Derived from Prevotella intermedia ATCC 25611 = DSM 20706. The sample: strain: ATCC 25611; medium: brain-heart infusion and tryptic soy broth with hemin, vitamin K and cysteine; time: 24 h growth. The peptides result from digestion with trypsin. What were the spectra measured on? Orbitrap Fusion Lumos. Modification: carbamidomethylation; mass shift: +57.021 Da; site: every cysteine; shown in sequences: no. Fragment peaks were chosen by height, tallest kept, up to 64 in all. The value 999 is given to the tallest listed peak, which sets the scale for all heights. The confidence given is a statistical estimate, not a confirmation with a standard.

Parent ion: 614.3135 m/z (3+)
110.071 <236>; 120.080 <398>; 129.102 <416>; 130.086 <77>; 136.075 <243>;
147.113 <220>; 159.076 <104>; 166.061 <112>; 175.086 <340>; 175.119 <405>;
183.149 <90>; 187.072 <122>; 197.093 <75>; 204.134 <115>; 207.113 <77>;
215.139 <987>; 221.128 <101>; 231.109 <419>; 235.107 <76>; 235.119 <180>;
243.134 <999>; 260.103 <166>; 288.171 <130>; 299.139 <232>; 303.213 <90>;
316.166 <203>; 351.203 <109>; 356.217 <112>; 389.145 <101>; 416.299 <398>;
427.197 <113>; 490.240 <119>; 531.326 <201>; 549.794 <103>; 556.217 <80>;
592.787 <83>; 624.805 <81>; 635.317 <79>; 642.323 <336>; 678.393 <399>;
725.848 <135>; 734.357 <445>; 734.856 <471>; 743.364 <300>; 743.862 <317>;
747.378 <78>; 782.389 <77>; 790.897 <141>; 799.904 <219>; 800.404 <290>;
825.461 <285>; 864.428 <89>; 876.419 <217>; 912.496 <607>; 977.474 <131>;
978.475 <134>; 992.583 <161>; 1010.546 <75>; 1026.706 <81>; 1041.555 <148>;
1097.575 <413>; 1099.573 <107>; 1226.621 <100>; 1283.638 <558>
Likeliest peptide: IELW[Oxidation]GEGQSFFDIKR [90%]
Modified residues: oxidation on W4 | Elemental formula: C85H125N21O25 | Mass error: +1.7 ppm | Intensity explained: 66% | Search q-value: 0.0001 | Neutral mass: 1839.919 Da | Residues whose order the peaks leave open: G7-Q8
Peak labels:
ion	m/z
b2	243.134
a2	215.139
y7	912.496
y11	1283.638
y12-H2O++ isotope	734.856
y12-H2O++	734.357
y9	1097.575
y1	175.119
y5	678.393
Imm-F	120.080
y3	416.299
y11++	642.323
y12++ isotope	743.862
y12++	743.364
y13++ isotope	800.404
y6	825.461
y13++	799.904
internal-LW[Oxidation]	316.166
y4	531.326
internal-W[Oxidation]G	260.103
y13-H2O++	790.897
internal-LW[Oxidation]-CO	288.171
internal-GE	187.072
b3	356.217
internal-GE-CO	159.076
internal-W[Oxidation]GE	389.145
y10	1226.621
y2	303.213
y14++	864.428
internal-SF-CO	207.113
internal-SF	235.107